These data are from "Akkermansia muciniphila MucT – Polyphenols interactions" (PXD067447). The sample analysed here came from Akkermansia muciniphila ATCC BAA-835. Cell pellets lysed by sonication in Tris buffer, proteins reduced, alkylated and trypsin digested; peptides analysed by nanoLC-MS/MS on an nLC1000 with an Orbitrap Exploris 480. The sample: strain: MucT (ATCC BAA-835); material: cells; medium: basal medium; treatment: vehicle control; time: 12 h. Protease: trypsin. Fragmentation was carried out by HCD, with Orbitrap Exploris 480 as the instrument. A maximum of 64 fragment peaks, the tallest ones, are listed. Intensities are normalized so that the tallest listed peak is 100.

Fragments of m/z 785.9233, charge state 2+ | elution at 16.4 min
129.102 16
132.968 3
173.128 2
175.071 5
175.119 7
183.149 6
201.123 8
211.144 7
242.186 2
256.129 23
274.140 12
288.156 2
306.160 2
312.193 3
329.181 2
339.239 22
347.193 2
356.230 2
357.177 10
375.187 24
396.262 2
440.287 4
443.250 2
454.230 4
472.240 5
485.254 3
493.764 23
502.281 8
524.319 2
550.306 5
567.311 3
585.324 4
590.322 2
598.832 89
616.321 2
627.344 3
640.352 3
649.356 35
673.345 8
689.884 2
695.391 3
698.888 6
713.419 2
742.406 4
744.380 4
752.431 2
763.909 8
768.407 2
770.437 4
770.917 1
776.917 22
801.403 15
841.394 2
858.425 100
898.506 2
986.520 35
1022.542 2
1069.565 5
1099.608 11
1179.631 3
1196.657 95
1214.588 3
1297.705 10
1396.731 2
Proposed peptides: {"SSVTPLKGGAGNPVMR": "confident, 99%"}
Mods: none; Share of listed intensity explained: 94%; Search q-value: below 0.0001; Protein's organism: Akkermansia muciniphila; Precursor neutral mass: 1569.832 Da; Order taken from the database: P13-V14
Identified fragments:
m/z 173.13: VT-CO internal
m/z 175.07: b2
m/z 175.12: y1
m/z 183.15: PL-CO internal
m/z 201.12: VT internal
m/z 211.14: PL internal
m/z 242.19: LK internal
m/z 256.13: b3-H2O
m/z 274.14: b3
m/z 288.16: SVT internal
m/z 306.16: y2
m/z 312.19: TPL internal
m/z 339.24: PLK internal
m/z 347.19: a4
m/z 356.23: LKGG internal
m/z 357.18: b4-H2O
m/z 375.19: b4
m/z 396.26: PLKG internal
m/z 440.29: TPLK internal
m/z 454.23: b5-H2O
m/z 472.24: b5
m/z 485.25: y4-NH3
m/z 493.76: y10^2
m/z 502.28: y4
m/z 524.32: PLKGGA internal
m/z 550.31: y11^2
m/z 567.31: b6-H2O
m/z 585.32: b6
m/z 590.32: y12-NH3^2
m/z 598.83: y12^2
m/z 616.32: y5
m/z 640.35: y13-H2O^2
m/z 649.36: y13^2
m/z 673.35: y6
m/z 689.88: y14-H2O^2
m/z 698.89: y14^2
m/z 713.42: b7
m/z 742.41: y15^2
m/z 744.38: y7
m/z 752.43: b8-H2O
m/z 770.44: b8
m/z 776.92: p-H2O^2
m/z 801.40: y8
m/z 841.39: y9-NH3
m/z 858.43: y9
m/z 898.51: b10
m/z 986.52: y10
m/z 1069.57: b12
m/z 1099.61: y11
m/z 1179.63: y12-NH3
m/z 1196.66: y12
m/z 1297.71: y13
m/z 1396.73: b15